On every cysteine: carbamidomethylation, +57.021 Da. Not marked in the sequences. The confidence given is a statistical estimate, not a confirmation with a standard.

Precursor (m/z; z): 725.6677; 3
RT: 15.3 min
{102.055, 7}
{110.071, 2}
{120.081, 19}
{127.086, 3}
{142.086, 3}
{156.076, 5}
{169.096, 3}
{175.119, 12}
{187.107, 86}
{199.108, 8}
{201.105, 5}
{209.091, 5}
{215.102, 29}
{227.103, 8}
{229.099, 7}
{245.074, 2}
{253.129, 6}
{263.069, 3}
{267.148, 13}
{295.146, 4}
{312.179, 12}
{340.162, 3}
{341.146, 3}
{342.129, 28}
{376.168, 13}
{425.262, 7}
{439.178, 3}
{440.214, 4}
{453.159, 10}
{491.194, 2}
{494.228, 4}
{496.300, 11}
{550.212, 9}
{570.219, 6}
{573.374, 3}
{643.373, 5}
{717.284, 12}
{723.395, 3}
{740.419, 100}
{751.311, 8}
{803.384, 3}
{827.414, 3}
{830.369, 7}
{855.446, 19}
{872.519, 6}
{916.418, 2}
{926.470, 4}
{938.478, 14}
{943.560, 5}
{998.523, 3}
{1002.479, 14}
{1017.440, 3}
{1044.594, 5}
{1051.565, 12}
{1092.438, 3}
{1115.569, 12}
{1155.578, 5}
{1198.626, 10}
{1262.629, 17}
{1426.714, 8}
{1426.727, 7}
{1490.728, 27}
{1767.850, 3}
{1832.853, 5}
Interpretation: DVEPEDPMFLM(ox)DPFAIHR 0.99
Chemical formula: C97H143N23O30S2
Backbone bonds with an ion: 14 of 17
Precursor neutral mass: 2173.981 Da
Residues the ladder does not order: D1-V2, P4-E5, P7-M8
Fragment ions: 740.419 is y6, 187.107 is a2, 215.102 is b2, 342.129 is internal-PED, 1490.728 is y12, 855.446 is y7, 120.081 is imm F, 1262.629 is y10, 938.478 is y8-CH4SO, 1002.479 is y8, 376.168 is internal-PMF, 1115.569 is y9, 312.179 is y2, 175.119 is y1, 1051.565 is y9-CH4SO, 496.300 is y4, 199.108 is internal-EP-CO, 227.103 is internal-EP, 751.311 is internal-PMFLM(ox)D, 425.262 is y3, 229.099 is internal-PM, 102.055 is imm E, 1426.727 is y12-CH4SO, 570.219 is internal-PEDPM, 643.373 is y5, 209.091 is internal-EP-H2O, 201.105 is internal-PM-CO, 295.146 is y2-NH3, 1767.850 is y15-CH4SO, 803.384 is y13++, 263.069 is internal-M(ox)D, 723.395 is y6-NH3, 916.418 is y15++, 491.194 is internal-DPMF, 245.074 is internal-ED, 110.071 is imm H

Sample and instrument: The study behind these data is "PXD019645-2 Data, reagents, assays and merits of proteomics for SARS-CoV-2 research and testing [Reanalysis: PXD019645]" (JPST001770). Protease for the digest: trypsin. Tandem mass spectra were obtained on Orbitrap Fusion Lumos.